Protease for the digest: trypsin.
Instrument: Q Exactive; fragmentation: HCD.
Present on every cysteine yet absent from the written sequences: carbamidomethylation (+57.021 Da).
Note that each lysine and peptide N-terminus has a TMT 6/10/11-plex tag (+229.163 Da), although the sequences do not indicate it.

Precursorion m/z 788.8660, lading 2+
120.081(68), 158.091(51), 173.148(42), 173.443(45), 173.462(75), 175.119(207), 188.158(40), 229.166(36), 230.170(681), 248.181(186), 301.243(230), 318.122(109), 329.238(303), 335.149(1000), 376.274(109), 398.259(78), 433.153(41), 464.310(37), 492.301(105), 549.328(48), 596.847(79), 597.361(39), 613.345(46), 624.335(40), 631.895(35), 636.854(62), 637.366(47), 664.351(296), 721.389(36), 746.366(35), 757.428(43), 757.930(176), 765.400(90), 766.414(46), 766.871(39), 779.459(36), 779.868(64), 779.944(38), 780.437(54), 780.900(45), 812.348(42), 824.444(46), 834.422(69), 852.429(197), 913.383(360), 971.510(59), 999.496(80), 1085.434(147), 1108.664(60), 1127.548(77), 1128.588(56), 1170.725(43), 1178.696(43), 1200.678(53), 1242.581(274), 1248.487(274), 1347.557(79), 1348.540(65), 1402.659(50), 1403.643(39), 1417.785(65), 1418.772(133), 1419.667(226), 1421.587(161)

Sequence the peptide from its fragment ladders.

The precursor appears at m/z 788.8660 with charge 2+; its neutral mass is 1575.717 Da.

From the C-terminus, the y series, with water plus one proton (19.018) as its origin:
y1 175.119: +156.101 = R
y2 335.149: +160.030 = C(+57.02)
y? 913.383: +578.234 = residues left unassigned
y? 1085.434: +172.051 = a gap that fits D + G (order open)
y? 1248.487: +163.053 = Y
Interval from the last y ion to the full peptide (MH+): 328.24 = V with the terminal +229.16

b ions in order from the N-terminus, measured from a proton (1.007):
b1 329.238: +328.231 = V with the terminal +229.16
b2 492.301: +163.063 = Y
b3 549.328: +57.027 = G
b4 664.351: +115.023 = D
b5 765.400: +101.049 = T
b6 852.429: +87.029 = S
b7 999.496: +147.067 = F
b8 1127.548: +128.052 = Q
b9 1242.581: +115.033 = D
Going from the last b ion to the whole peptide (MH+ minus water): 316.13 = a gap that fits C(+57.02) + R (order open)

Answer: the peptide is VYGDTSFQDCR, with calculated mass 1575.719 Da.

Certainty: 99%
Annotated peaks:
175.12	y1
335.15	y2
913.38	y7
1085.43	y9
1248.49	y10
329.24	b1
492.30	b2
549.33	b3
664.35	b4
765.40	b5
852.43	b6
999.50	b7
1127.55	b8
1242.58	b9
158.09	y1-NH3
318.12	y2-NH3
433.15	y3-NH3
834.42	b6-H2O
301.24	a1
464.31	a2
120.08	F immonium
230.17	cleaved tag